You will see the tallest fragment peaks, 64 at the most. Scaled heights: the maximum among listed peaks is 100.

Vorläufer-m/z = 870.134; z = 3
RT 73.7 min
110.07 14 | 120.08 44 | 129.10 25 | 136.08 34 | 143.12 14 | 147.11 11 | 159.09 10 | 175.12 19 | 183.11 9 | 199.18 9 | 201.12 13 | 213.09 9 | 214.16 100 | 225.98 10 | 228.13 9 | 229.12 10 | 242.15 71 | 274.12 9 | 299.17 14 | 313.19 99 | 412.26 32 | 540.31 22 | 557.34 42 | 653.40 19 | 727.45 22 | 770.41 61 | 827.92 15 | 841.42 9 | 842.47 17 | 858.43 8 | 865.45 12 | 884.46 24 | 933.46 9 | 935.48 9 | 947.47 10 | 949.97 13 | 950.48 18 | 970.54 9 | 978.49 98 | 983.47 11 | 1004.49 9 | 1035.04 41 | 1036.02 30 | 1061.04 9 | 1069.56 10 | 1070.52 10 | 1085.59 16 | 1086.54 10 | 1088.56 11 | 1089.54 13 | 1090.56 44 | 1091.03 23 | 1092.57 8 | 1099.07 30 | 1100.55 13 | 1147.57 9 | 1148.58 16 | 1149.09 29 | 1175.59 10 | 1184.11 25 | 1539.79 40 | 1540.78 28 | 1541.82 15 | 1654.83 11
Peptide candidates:
  [Carbamidomethyl]-ALAVQLGMLDPDEIDKDGIPLTAR, 0.35
Peaks accounted for: y1+ at 175.12; y5+ at 557.34; y7+ at 727.45; y8+ at 842.47; y10+ at 1085.59; y14+ at 1539.79; y14++ at 770.41; y15+ at 1654.83; y15++ at 827.92; y16++ at 884.46; y17++ at 949.97; y18++ at 978.49; y19++ at 1035.04; y20++ at 1099.07; y21++ at 1148.58; y22++ at 1184.11; b2+ at 242.15; b3+ at 313.19; b4+ at 412.26; b5+ at 540.31; b6+ at 653.40; b10+ at 1069.56; y20-NH3++ at 1090.56; y22-NH3++ at 1175.59; a2+ at 214.16; internal LD-CO at 201.12; internal DP at 213.09; internal VQ at 228.13; internal LD at 229.12; internal AVQ at 299.17; y17++ isotope at 950.48; y21++ isotope at 1149.09

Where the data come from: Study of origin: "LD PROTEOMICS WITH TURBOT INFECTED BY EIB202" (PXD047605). Sample from Scophthalmus maximus. Sample conditions: material: liver lipid droplets; time: 48 hours post-injection; treatment: PBS injection (control). Cleavage enzyme: trypsin. Acquired on Q Exactive HF with HCD.